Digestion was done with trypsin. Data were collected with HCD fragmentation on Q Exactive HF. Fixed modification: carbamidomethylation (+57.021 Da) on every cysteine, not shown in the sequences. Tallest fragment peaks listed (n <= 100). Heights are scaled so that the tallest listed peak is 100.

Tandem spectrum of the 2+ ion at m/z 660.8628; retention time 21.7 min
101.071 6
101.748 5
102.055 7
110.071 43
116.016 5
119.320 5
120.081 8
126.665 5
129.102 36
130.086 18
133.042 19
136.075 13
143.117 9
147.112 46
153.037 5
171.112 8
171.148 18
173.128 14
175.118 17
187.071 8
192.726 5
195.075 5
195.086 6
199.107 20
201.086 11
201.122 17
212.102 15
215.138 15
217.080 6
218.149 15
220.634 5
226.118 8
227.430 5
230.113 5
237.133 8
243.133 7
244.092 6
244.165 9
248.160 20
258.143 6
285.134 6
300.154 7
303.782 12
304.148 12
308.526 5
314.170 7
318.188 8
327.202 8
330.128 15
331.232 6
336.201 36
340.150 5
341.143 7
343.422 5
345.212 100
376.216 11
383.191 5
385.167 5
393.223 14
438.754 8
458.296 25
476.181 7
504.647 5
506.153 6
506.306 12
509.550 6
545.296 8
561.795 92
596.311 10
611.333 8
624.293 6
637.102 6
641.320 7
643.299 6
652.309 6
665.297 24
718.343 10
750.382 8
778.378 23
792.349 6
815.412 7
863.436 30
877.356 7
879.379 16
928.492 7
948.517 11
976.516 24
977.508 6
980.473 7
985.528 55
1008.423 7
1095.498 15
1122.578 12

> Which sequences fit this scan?
VVHGIQNDIPTK
Estimated confidence: 99%
Not ruled out: none

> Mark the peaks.
immonium Q	101.071
immonium H	110.071
y(1)-18	129.102
y(1)-17	130.086
GI-28 internal	143.117
y(1)	147.112
GI internal	171.112
a(2)	171.148
HG internal	195.086
PT internal	199.107
VH internal	237.133
y(2)	248.160
b(3)-18	318.188
y(3)-18	327.202
b(3)	336.201
y(3)	345.212
b(4)	393.223
y(4)	458.296
b(5)	506.306
y(10)^2+	561.795
y(11)^2+	611.333
b(8)	863.436
a(9)	948.517
b(9)	976.516
y(9)	985.528
y(10)	1122.578

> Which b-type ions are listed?
b3, b4, b5, b8 and b9.